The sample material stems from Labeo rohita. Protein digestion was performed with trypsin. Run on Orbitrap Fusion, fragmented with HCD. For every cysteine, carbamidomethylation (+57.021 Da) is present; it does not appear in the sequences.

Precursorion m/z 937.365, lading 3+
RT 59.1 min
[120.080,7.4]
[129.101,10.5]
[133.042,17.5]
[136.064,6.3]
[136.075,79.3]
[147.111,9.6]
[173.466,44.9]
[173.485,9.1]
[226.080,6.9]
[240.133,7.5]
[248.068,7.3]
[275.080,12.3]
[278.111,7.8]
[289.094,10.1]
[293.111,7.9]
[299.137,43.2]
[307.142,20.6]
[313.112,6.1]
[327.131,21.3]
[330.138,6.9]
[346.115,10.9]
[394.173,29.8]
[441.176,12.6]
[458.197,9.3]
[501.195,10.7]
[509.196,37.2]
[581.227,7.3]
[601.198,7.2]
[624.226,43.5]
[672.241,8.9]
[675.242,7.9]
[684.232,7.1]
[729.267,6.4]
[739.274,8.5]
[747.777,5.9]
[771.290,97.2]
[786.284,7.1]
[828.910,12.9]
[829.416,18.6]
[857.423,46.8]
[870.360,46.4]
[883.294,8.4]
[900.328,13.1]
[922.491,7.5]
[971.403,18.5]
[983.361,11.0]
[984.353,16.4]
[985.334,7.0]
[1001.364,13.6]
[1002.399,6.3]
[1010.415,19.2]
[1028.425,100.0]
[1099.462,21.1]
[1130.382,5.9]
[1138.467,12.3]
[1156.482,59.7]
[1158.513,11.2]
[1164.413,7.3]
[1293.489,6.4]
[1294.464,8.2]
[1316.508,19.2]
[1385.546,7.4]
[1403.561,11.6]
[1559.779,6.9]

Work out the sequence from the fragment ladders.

Precursor at m/z 937.365 and 3+, hence neutral mass 2809.073 Da.

Reading from the C-terminal end, the y series starts at water plus a proton (19.018):
y1 147.111: +128.093 = K
y2 307.142: +160.031 = C(+57.02)
y3 394.173: +87.031 = S
y4 509.196: +115.023 = D
y5 624.226: +115.030 = D
y6 771.290: +147.064 = F
y7 870.360: +99.070 = V
y8 971.403: +101.043 = T
y9 1028.425: +57.022 = G
y10 1099.462: +71.037 = A
y11 1156.482: +57.020 = G
y12 1316.508: +160.026 = C(+57.02)
End of the y ladder to MH+: 1493.57 = a gap (residues unknown)

With a proton (1.007) as the starting point, the b ladder from the N-terminus reads:
b2 327.131: +326.124 = maybe Y + Y
b3 441.176: +114.045 = N
b4 601.198: +160.022 = C(+57.02)
b5 672.241: +71.043 = A
b6 729.267: +57.026 = G
b7 786.284: +57.017 = G
b8 900.328: +114.044 = N
b9 1001.364: +101.036 = T
b10 1164.413: +163.049 = Y

Joining the ladders at b 1164.413 and y 1316.508: 330.17 = a gap (residues unknown)

Together the steps give [326.124 Da]NCAGGNTY[330.17 Da]CGAGTVFDDSCK, with each open stretch written as its mass.

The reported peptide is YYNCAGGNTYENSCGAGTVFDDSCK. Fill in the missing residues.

Gap 326.124 -> YY (326.127)
Gap 330.17 -> ENS (330.118)
Whole peptide: calculated 2809.069 Da, measured 2809.073.

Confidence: 99%
Explained peaks: 147.111 [y1] | 307.142 [y2] | 394.173 [y3] | 509.196 [y4] | 624.226 [y5] | 771.290 [y6] | 870.360 [y7] | 971.403 [y8] | 1028.425 [y9] | 1099.462 [y10] | 1156.482 [y11] | 1316.508 [y12] | 1403.561 [y13] | 327.131 [b2] | 441.176 [b3] | 601.198 [b4] | 672.241 [b5] | 729.267 [b6] | 786.284 [b7] | 900.328 [b8] | 1001.364 [b9] | 1164.413 [b10] | 1293.489 [b11] | 129.101 [y1-18] | 1010.415 [y9-18] | 1138.467 [y11-18] | 1385.546 [y13-18] | 883.294 [b8-17] | 983.361 [b9-18] | 984.353 [b9-17] | 299.137 [a2] | 248.068 [SC internal] | 275.080 [NC internal] | 278.111 [YN internal] | 289.094 [CAG internal] | 293.111 [YE internal] | 330.138 [GGNT internal] | 346.115 [NCA internal] | 120.080 [F immonium] | 133.042 [C(cam) immonium] | 136.075 [Y immonium]